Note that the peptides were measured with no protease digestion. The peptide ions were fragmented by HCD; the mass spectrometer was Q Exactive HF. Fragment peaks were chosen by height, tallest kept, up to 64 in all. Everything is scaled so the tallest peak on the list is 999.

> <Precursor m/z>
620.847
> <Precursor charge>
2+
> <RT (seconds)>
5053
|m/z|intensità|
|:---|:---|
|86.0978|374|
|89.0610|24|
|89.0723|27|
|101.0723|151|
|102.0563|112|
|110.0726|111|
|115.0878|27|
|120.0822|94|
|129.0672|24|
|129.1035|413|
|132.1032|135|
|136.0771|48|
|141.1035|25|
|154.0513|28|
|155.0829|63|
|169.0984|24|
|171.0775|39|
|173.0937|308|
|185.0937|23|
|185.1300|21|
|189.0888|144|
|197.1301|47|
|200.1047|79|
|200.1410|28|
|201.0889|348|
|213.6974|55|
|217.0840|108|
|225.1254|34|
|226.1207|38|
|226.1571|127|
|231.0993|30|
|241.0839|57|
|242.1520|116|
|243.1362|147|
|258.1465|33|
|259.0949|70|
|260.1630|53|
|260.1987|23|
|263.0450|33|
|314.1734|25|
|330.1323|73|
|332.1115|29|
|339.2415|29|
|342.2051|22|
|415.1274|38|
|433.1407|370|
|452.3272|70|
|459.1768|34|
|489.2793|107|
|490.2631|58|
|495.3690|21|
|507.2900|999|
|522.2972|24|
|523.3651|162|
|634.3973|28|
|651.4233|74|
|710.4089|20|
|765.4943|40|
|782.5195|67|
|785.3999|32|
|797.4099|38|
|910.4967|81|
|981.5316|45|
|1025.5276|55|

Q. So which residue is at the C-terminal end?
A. Leucine or isoleucine, written L/I.

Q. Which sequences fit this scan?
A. AEEEPKLLAQL
Match probability: 99%

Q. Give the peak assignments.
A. 132.1032 [y1+] | 260.1630 [y2+] | 782.5195 [y7+] | 201.0889 [b2+] | 330.1323 [b3+] | 459.1768 [b4+] | 797.4099 [b7+] | 910.4967 [b8+] | 981.5316 [b9+] | 242.1520 [y2-H2O+] | 243.1362 [y2-NH3+] | 314.1734 [y3-NH3+] | 765.4943 [y7-NH3+] | 173.0937 [a2+] | 339.2415 [internal-PKL] | 452.3272 [internal-PKLL] | 523.3651 [internal-PKLLA] | 651.4233 [internal-PKLLAQ] | 86.0978 [immonium L/I] | 101.0723 [immonium Q] | 102.0563 [immonium E]

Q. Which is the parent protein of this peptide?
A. 1-phosphatidylinositol 4,5-bisphosphate phosphodiesterase beta-3 (PLCB3, Q01970), residues 1162 to 1172.

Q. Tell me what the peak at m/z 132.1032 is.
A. Peak at m/z 132.1032, assigned y1+: the last residue (L), charge 1+.